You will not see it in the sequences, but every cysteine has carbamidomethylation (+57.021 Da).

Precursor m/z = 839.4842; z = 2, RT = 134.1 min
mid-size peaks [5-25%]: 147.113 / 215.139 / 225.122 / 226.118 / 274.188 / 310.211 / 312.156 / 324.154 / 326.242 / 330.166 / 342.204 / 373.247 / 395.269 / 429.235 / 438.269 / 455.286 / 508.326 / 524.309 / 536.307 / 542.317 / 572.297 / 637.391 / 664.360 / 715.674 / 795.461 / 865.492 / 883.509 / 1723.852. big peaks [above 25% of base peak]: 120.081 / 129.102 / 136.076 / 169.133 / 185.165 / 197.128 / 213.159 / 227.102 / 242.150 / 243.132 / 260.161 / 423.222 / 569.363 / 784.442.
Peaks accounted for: 260.161 y2 +QL | 373.247 y3 +I | 569.363 y5 +PV | 795.461 y7 +PE | 213.159 b2 +VI | 326.242 b3 +L | 455.286 b4 +E | 542.317 b5 +S | 784.442 b7 +IE | 883.509 b8 +V | 242.150 y2-H2O | 243.132 y2-NH3 | 524.309 b5-H2O | 637.391 b6-H2O | 865.492 b8-H2O | 185.165 a2 | 310.211 internal-PVI | 312.156 internal-LES-H2O | 324.154 internal-PEP | 330.166 internal-LES | 342.204 internal-IEV | 423.222 internal-VPEP | 429.235 internal-SIEV | 438.269 internal-PVIQ | 536.307 internal-PEPVI | 664.360 internal-PEPVIQ
Peptide: VILESIEVPEPVIQL
ID confidence: 99%
Modified residues: none
Chemical formula: C78H132N16O24
Calculated monoisotopic mass: 1676.9600 Da
Precursor error: -3.7 ppm
Matched intensity: 65%
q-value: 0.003
Species: Streptococcus mutans
Termini: one end was not made by the enzyme
Residues whose order the peaks leave open: V1-I2, I6-E7, P9-E10, P11-V12, Q14-L15

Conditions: Sample source (organism): Streptococcus mutans serotype C. Sample details: material: cytoplasmic membrane; medium: Terleckyj defined medium; genotype: srtA deletion. Proteolytic enzyme: trypsin. Measured on Q Exactive HF.